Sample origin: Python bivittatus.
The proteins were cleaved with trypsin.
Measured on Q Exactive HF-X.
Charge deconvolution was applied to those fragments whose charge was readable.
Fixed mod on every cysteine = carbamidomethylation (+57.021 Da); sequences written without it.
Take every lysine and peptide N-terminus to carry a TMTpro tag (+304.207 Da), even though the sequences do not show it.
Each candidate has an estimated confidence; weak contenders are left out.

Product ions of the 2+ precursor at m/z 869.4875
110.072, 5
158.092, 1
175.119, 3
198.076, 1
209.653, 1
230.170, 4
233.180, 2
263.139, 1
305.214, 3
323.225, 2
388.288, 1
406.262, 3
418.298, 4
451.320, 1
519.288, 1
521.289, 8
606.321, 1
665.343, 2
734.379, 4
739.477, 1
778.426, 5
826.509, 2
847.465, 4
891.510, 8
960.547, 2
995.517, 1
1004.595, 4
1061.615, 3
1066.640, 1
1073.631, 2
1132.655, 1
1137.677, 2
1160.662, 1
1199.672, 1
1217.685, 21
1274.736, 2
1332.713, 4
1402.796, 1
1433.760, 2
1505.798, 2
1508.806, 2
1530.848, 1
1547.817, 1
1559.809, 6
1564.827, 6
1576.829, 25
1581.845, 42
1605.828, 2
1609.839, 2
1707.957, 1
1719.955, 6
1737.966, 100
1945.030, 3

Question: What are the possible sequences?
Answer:
  TDGSLLLGASSLSGR	confident, 99%

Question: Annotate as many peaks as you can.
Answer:
prec 1737.966
y13 1217.685
b6 891.510
b2 521.289
b5 778.426
y8 734.379
y9 847.465
y14 1332.713
b7 1004.595
y1 175.119
whole tag 305.214
b8 1061.615
b1 406.262
y10 960.547
b4 665.343
y11 1073.631
y13-H2O 1199.672
y12 1160.662
y5 519.288
y1-NH3 158.092
y6 606.321
b9 1132.655

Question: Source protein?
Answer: Methylosome protein WDR77 (WDR77, A0A9F2Q3V1), residues 41 to 55.

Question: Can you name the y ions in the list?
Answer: y1, y5, y6, y8, y9, y10, y11, y12, y13 and y14.

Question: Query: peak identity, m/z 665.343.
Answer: mz=665.343; ion=b4; description=the first 4 residues (TDGS), charge 1+

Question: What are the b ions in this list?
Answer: b1, b2, b4, b5, b6, b7, b8 and b9.